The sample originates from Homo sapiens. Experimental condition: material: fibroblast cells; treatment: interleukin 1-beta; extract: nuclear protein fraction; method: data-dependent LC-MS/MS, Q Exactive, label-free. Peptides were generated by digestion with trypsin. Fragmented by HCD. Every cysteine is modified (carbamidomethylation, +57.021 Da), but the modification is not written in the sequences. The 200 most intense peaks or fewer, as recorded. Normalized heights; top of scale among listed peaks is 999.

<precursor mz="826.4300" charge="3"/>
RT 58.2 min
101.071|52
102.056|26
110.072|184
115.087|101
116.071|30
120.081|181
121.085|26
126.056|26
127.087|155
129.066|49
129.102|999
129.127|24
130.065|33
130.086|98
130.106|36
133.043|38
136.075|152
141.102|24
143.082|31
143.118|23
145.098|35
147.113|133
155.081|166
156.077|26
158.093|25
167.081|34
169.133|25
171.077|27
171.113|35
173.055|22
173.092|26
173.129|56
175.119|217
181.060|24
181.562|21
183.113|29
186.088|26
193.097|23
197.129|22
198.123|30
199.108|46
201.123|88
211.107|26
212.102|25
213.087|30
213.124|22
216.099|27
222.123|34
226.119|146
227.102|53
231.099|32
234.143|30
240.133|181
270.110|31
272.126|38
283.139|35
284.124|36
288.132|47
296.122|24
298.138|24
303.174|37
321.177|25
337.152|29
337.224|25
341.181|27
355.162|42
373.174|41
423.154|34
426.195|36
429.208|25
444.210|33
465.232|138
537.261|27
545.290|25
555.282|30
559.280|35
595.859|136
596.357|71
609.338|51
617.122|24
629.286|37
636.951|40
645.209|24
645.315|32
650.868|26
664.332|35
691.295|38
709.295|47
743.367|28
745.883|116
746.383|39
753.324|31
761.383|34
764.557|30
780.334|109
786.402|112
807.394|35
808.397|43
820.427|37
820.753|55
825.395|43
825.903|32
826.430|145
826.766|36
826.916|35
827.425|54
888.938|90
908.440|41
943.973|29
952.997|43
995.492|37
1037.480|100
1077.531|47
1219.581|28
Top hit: EKDTVKKLQEQLEKAEDGSSSK
Estimated probability: 99%
PTMs: none | Chemical formula: C103H177N29O41 | Error: +1.0 ppm | Share of listed intensity explained: 37% | Backbone bonds with an ion: 11 of 21 | Protein match: Ribosome-binding protein 1 (RRBP1, Q9P2E9) | Taxon: Homo sapiens | Observed mass: 2476.268 Da | Order not shown by the fragments: E1-D3, T4-V5, K7-L12, E16-D17, G18-S19
Peak assignments: 101.071 imm Q, 102.056 a1, 129.102 y1-H2O, 130.086 y1-NH3, 147.113 y1, 234.143 y2, 240.133 b2-H2O, 321.177 y3, 355.162 b3-H2O, 373.174 b3, 444.210 int KAED, 465.232 y5, 555.282 b5-H2O, 691.295 y7-H2O, 709.295 y7, 780.334 y8, 820.427 parent-H2O+++, 826.430 parent+++, 826.766 parent+++ isotope, 888.938 y16++, 908.440 y9, 952.997 y17++, 1037.480 y10